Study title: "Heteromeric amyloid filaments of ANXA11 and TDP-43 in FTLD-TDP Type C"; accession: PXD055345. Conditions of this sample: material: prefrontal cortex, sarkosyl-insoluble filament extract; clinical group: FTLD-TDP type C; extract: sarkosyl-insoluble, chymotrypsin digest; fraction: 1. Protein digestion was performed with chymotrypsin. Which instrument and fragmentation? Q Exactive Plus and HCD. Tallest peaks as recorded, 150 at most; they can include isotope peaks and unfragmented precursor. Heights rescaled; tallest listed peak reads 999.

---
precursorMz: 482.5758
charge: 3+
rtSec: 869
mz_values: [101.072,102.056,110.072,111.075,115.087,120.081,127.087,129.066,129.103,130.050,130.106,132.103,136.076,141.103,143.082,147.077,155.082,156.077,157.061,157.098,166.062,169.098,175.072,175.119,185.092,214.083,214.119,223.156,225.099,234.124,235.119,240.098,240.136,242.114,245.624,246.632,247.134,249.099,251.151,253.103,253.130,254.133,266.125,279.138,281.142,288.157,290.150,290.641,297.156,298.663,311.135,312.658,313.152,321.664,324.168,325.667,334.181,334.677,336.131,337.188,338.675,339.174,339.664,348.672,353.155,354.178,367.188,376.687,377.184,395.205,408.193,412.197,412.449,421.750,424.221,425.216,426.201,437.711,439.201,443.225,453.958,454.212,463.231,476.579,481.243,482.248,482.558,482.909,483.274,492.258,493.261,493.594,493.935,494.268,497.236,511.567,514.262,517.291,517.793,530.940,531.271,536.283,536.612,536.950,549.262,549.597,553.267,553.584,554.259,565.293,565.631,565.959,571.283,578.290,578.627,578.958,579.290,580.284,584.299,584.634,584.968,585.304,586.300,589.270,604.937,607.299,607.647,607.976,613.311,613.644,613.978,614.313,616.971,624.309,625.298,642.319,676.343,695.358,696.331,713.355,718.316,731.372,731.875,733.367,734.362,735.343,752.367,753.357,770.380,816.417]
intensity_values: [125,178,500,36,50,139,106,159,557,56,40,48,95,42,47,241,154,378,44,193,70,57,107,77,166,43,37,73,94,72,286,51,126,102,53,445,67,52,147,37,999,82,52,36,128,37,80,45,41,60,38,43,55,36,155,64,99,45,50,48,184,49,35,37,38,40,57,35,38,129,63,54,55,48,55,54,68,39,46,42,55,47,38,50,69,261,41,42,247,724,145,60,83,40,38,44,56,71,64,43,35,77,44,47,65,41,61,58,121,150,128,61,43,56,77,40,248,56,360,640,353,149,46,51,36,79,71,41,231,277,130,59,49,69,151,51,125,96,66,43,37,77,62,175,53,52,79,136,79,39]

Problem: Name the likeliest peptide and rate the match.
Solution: QGKEQAAGPSPAAPH (99%)

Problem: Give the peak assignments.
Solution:
156.077,y1
253.130,y2
324.168,y3
395.205,y4
492.258,y5
246.632,y5²⁺
579.290,y6
290.150,y6²⁺
676.343,y7
338.675,y7²⁺
733.367,y8
367.188,y8²⁺
443.225,b4
571.283,b5
642.319,b6
321.664,b6²⁺
713.355,b7
770.380,b8
235.119,y2-H2O
281.142,y6-H2O²⁺
297.156,b3-NH3
425.216,b4-H2O
426.201,b4-NH3
554.259,b5-NH3
624.309,b6-H2O
625.298,b6-NH3
312.658,b6-H2O²⁺
313.152,b6-NH3²⁺
696.331,b7-NH3
348.672,b7-NH3²⁺
752.367,b8-H2O
753.357,b8-NH3
376.687,b8-H2O²⁺
377.184,b8-NH3²⁺
101.072,a1
476.579,prec-H2O³⁺
115.087,int(AA-CO)
127.087,int(GP-CO)
129.066,int(AG)
141.103,int(PA-CO)
143.082,int(AA)
155.082,int(GP)
157.098,int(PS-CO)
169.098,int(PA)
185.092,int(PS)
240.136,int(PAA)
242.114,int(GPS)
337.188,int(PAAP)
424.221,int(PSPAA)
102.056,E immonium
110.072,H immonium
111.075,H immonium M+1
247.134,y5²⁺ M+1
254.133,y2 M+1
339.174,y7²⁺ M+1
493.261,y5 M+1
494.268,y5 M+2